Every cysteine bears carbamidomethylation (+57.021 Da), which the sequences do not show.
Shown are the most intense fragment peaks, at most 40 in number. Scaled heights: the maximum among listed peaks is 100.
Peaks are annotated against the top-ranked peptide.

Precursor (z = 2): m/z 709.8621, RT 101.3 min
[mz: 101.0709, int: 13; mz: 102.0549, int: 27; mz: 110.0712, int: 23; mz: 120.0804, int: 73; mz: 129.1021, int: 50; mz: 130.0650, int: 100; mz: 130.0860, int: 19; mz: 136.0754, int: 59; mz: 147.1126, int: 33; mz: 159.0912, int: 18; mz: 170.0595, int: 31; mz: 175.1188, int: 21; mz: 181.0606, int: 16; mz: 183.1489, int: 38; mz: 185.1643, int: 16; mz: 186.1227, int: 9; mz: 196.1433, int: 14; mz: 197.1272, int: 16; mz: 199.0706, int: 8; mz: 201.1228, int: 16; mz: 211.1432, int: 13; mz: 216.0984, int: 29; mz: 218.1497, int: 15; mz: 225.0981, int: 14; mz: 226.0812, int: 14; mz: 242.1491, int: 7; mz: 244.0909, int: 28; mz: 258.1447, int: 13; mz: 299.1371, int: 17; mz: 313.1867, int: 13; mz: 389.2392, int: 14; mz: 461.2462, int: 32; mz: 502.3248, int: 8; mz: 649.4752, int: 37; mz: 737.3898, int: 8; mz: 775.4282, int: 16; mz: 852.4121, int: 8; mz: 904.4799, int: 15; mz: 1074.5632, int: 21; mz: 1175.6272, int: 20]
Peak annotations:
| m/z | ion |
|---|---|
| 147.1126 | y1 +K |
| 389.2392 | y3 +IE |
| 502.3248 | y4 +I |
| 775.4282 | y6 +SW |
| 904.4799 | y7 +E |
| 1074.5632 | y9 +GI |
| 1175.6272 | y10 +T |
| 244.0909 | b2 +NE |
| 129.1021 | y1-H2O |
| 130.0860 | y1-NH3 |
| 258.1447 | y2-H2O |
| 226.0812 | b2-H2O |
| 216.0984 | a2 |
| 102.0549 | imm E |
| 159.0912 | imm W |
Sequences that fit: {"NETGIESWIIEK": 0.99}
Modifications: none
Elemental formula: C63H99N15O22
Mass error: +0.5 ppm
Cleavages seen: 7 of 11
Source protein: Palmitoyltransferase (MEDL_52672, A0A8S3U4B6)
Residues: 156-167
Organism: Mytilus edulis
Stretches of unproven order: N1-E2, G4-I5, S7-W8, I10-E11

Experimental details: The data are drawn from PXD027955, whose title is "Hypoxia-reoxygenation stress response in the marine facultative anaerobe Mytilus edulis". Organism(s): Mytilus edulis. Sample conditions: material: digestive gland mitochondria; extract: phosphoprotein enrichment; treatment: normoxic control. Digest: trypsin. Data acquired on Q Exactive.